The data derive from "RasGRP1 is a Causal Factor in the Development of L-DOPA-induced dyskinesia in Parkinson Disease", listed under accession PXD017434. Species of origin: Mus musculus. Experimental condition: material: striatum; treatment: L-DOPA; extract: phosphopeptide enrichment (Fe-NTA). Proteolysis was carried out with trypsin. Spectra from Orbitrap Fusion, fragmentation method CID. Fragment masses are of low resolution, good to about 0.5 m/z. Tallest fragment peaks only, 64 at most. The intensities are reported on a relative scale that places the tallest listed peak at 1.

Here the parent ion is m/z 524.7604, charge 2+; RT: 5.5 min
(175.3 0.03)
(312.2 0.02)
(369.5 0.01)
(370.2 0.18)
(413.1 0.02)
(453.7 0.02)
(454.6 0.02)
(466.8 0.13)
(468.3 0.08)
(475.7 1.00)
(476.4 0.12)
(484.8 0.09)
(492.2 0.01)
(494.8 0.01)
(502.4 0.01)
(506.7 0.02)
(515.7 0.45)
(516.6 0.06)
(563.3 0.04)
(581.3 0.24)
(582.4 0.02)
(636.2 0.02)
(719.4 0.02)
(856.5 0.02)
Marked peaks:
175.3 → y1
312.2 → y2
413.1 → y3
581.3 → y5
468.3 → b2
636.2 → b4
563.3 → y5-H2O
370.2 → b2-H3PO4
719.4 → b5-H2O
475.7 → parent-H3PO4^2
515.7 → parent-H2O^2
582.4 → y5+i
Proposed peptides: {"[TMT6plex]-AS[Phospho]PATHR": "99%"}
Formula: C38[13C]4H71N13[15N]O15P
Mass error: -0.3 ppm
Share of listed intensity explained: 81%
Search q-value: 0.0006
Measured neutral mass: 1047.506 Da
Stretches of unproven order: A1-S2, P3-A4